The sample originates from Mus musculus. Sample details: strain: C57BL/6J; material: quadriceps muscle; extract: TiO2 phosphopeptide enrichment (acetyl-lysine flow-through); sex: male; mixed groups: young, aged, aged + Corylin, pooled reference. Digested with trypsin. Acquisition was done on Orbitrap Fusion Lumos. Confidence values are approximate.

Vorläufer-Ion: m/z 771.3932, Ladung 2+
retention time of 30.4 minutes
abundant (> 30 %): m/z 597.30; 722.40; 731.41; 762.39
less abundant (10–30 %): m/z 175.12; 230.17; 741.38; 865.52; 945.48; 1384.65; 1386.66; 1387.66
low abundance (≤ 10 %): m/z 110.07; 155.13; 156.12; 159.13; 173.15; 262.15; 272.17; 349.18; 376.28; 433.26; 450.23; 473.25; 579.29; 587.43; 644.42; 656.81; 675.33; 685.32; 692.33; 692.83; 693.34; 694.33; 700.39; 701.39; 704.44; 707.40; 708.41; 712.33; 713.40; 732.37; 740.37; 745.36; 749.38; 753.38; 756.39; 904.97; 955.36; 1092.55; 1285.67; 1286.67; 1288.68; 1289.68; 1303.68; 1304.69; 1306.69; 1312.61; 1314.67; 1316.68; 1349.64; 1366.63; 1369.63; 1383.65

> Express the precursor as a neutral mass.
Subtract 1.00728 from the m/z and multiply the result by 2: 1540.772 Da.

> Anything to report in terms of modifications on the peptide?
Yes, it bears a TMT 6/10/11-plex tag on the N-terminus, a TMT 6/10/11-plex tag on K1 and phosphorylation on Y2.

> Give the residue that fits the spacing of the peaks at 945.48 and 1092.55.
The interval measures 147.07 and matches phenylalanine (F), residue mass 147.07.

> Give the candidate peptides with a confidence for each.
[TMT6plex]-K[TMT6plex]Y[Phospho]DFTSSR
Confidence in the match: 0.99
Other possibilities: none

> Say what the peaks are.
[(175.12, "y1 +R"), (262.15, "y2 +S"), (349.18, "y3 +S"), (450.23, "y4 +T"), (597.30, "y5 +F"), (712.33, "y6 +D"), (955.36, "y7 +Y[Phospho]"), (587.43, "b1 +[TMT6plex]-K[TMT6plex]"), (945.48, "b3 +Y[Phospho]D"), (1092.55, "b4 +F"), (579.29, "y5-H2O"), (1349.64, "b7-H2O"), (675.33, "b7-H2O²⁺"), (722.40, "parent-H3PO4²⁺"), (762.39, "parent-H2O²⁺"), (230.17, "tag ion")]

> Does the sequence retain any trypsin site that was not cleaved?
1 missed: after K1.

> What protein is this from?
Very-long-chain enoyl-CoA reductase (Tecr, Q9CY27), residues 116 to 123.

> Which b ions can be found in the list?
b1, b3 and b4.

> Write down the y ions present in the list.
y1, y2, y3, y4, y5, y6 and y7.